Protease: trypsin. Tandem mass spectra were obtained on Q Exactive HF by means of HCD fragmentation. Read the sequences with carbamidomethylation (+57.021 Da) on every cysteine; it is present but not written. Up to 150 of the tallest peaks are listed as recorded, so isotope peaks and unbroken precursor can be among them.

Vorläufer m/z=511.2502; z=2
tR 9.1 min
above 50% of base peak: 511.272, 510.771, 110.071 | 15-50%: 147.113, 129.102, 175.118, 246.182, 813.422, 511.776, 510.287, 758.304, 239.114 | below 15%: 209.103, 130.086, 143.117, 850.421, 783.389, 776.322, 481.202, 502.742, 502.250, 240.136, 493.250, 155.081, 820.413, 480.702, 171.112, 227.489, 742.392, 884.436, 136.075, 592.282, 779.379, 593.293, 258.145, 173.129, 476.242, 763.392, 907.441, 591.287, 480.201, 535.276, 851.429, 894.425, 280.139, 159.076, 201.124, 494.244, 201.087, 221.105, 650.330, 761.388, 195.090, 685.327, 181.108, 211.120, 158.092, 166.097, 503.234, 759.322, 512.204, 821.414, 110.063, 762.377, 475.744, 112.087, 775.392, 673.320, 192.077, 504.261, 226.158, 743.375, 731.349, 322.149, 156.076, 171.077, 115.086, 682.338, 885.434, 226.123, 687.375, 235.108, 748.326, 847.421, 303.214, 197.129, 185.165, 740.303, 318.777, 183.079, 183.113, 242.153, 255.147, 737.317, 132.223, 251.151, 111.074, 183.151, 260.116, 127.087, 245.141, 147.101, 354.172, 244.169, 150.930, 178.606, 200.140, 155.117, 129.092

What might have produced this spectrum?
* HTTFSSDVK: 99%

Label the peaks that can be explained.
110.07 is immonium H | 111.07 is immonium H isotope | 129.10 is y1-H2O | 130.09 is y1-NH3 | 147.11 is y1 | 211.12 is a2 | 221.11 is b2-H2O | 239.11 is b2 | 246.18 is y2 | 322.15 is b3-H2O | 502.25 is precursor-H2O++ | 502.74 is precursor-NH3++ | 535.28 is y5 | 682.34 is y6 | 748.33 is a7 | 758.30 is b7-H2O | 776.32 is b7 | 783.39 is y7 | 884.44 is y8 | 885.43 is y8 isotope

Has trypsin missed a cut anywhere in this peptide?
None present.